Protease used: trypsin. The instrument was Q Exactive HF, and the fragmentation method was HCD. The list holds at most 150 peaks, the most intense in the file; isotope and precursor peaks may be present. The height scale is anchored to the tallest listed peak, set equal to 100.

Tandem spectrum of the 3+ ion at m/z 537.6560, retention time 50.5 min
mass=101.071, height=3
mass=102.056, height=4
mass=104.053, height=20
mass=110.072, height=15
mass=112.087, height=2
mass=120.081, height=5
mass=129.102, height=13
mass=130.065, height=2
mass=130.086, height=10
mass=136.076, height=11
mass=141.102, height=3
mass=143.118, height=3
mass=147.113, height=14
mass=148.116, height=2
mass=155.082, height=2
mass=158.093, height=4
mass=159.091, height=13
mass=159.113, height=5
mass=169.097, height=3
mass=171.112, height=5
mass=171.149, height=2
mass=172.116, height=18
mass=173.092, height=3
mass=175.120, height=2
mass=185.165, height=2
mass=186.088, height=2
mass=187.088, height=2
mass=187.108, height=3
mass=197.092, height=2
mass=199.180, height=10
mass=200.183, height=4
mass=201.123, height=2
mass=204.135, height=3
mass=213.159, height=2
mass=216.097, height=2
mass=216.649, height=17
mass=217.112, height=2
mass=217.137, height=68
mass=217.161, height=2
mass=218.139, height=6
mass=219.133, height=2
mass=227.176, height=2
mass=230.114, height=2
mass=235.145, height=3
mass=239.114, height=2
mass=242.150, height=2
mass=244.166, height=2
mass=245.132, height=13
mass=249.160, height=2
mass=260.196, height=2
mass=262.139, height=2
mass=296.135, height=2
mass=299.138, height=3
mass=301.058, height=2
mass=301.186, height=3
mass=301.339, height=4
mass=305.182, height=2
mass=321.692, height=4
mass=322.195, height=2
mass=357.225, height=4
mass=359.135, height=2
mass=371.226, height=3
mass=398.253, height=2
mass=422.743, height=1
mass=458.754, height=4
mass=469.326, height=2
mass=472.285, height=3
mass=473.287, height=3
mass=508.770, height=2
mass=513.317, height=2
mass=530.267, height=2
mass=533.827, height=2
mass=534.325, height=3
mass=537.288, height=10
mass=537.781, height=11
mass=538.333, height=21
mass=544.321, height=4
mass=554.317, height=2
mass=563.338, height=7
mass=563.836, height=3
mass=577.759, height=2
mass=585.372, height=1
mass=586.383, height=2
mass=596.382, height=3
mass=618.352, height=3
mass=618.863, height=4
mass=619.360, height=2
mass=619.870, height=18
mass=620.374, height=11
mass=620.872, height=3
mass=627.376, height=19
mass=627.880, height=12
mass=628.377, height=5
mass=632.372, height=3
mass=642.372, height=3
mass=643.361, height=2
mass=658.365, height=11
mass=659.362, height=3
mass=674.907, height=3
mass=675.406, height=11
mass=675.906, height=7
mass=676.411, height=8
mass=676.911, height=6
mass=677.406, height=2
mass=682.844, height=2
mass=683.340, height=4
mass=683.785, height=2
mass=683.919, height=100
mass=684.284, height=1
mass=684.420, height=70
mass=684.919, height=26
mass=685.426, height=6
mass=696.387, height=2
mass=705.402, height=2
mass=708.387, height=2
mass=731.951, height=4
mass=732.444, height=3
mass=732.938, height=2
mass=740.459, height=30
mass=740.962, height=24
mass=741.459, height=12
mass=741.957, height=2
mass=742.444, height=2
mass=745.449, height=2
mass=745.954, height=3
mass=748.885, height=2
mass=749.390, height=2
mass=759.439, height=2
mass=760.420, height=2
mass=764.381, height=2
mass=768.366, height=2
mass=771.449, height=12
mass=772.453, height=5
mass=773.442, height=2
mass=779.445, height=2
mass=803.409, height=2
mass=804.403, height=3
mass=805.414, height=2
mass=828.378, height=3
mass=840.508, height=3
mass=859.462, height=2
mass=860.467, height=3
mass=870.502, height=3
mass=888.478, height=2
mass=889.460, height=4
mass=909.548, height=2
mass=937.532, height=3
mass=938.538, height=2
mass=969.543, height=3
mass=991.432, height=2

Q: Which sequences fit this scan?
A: MIIQRVVLNSRPGK
Confidence: confident

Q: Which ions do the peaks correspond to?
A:
101.071 → imm. Q
104.053 → imm. M
112.087 → imm. R-NH3
129.102 → y1-H2O
130.086 → y1-NH3
147.113 → y1
148.116 → y1 isotope
155.082 → int. PG
185.165 → int. VL-CO
187.108 → y2-NH3
199.180 → int. II-CO
200.183 → int. II-CO isotope
204.135 → y2
213.159 → int. VL
217.137 → a2
218.139 → a2 isotope
227.176 → int. II
242.150 → int. IQ
245.132 → b2
301.186 → y3
321.692 → b5 2+
322.195 → b5 2+ isotope
371.226 → b6 2+
398.253 → int. IQR
534.325 → b9 2+
544.321 → y5
618.863 → y11-NH3 2+
619.360 → y11-NH3 2+ isotope
627.376 → y11 2+
627.880 → y11 2+ isotope
628.377 → y11 2+ 2nd isotope
642.372 → b5
658.365 → y6
674.907 → y12-H2O 2+
675.406 → y12-NH3 2+
675.906 → y12-NH3 2+ isotope
676.411 → y12-NH3 2+ 2nd isotope
676.911 → y12-NH3 2+ 3rd isotope
683.919 → y12 2+
684.420 → y12 2+ isotope
684.919 → y12 2+ 2nd isotope
685.426 → y12 2+ 3rd isotope
731.951 → y13-NH3 2+
740.459 → y13 2+
740.962 → y13 2+ isotope
741.459 → y13 2+ 2nd isotope
741.957 → y13 2+ 3rd isotope
771.449 → y7
772.453 → y7 isotope
840.508 → b7